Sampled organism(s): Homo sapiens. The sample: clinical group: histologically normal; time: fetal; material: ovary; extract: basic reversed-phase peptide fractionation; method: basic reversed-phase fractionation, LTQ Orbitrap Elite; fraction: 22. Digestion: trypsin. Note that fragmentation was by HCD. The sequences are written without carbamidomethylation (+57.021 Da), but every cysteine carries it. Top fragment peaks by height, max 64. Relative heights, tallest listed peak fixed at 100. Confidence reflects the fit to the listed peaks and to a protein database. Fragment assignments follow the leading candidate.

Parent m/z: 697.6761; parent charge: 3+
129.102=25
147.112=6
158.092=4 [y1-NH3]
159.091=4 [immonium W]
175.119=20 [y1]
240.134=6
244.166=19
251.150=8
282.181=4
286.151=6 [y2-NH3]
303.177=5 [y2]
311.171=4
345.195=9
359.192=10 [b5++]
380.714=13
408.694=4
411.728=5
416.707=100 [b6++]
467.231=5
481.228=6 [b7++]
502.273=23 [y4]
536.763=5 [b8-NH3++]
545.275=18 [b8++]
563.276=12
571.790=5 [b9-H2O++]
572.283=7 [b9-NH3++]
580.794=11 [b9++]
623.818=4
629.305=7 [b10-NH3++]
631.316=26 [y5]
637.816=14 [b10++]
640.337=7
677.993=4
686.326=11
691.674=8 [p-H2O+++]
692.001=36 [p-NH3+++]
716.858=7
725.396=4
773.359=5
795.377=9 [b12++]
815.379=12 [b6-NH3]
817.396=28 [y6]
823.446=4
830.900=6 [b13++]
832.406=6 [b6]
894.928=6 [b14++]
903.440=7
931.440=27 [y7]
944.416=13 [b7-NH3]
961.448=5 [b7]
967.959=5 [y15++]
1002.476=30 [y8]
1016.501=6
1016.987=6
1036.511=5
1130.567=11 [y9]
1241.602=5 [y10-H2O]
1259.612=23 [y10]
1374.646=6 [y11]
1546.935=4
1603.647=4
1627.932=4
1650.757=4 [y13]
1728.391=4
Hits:
* RRQFEDEKANWEAQQR (prob. 99%)
PTMs: none; Formula: C88H135N31O29; Mass error: +1.1 ppm; Backbone bonds with an ion: 13 of 15; Observed mass: 2090.006 Da; Residues whose order the peaks leave open: R2-Q3, F4-E5